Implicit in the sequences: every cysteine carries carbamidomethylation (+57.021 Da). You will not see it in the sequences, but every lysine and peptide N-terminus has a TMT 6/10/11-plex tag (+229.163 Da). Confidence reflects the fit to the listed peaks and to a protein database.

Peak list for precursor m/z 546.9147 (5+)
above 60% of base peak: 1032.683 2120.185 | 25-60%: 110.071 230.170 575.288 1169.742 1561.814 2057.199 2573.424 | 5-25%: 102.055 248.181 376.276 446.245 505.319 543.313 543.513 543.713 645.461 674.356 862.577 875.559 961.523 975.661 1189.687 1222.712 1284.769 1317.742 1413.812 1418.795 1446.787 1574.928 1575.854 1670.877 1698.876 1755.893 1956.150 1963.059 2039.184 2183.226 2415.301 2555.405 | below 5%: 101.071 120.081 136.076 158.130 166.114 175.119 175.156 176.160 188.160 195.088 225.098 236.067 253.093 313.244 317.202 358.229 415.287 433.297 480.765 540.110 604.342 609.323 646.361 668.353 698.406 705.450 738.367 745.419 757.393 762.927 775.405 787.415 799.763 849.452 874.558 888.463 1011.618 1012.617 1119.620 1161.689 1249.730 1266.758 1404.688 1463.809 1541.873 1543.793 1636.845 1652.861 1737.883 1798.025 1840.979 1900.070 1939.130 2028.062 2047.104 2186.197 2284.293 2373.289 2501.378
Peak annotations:
376.28 → y1
505.32 → y2
862.58 → y3
975.66 → y4
1032.68 → y5
1169.74 → y6
1284.77 → y7
1413.81 → y8
1541.87 → y9
1956.15 → y11
2057.20 → y12
317.20 → b1
446.25 → b2
575.29 → b3
674.36 → b4
775.41 → b5
1189.69 → b7
1317.74 → b8
1446.79 → b9
1561.81 → b10
1698.88 → b11
1755.89 → b12
1266.76 → y7-H2O
698.41 → y8-H2O++
762.93 → y9-NH3++
1939.13 → y11-NH3
2039.18 → y12-H2O
757.39 → b5-H2O
1543.79 → b10-H2O
1737.88 → b12-H2O
646.36 → a4
1161.69 → a7
1418.80 → a9
1670.88 → a11
543.31 → parent-H2O^5
543.51 → parent-NH3^5
195.09 → int(HG)
225.10 → int(DH-CO)
253.09 → int(DH)
415.29 → int(GK)
101.07 → imm Q
102.06 → imm E
110.07 → imm H
230.17 → tag ion
543.71 → parent-NH3^5 isotope
Rank 1: SEEVTGKQEDHGIKEK (confidence 99%)
PTMs: only the fixed ones
Formula: C107[13C]16H204N26[15N]4O38
Cleavages seen: 14 of 15
Observed mass: 2729.537 Da

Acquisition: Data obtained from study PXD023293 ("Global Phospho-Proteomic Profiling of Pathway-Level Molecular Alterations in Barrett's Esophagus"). Taxon: Homo sapiens. Experimental condition: material: esophageal biopsy; multiplexed: Barrett's esophagus, paired adjacent normal and non-Barrett's control biopsies. Enzyme used for proteolysis: trypsin. Instrument for these spectra: Q Exactive HF-X. Where isotope peaks gave a fragment's charge, it was converted to its singly charged m/z.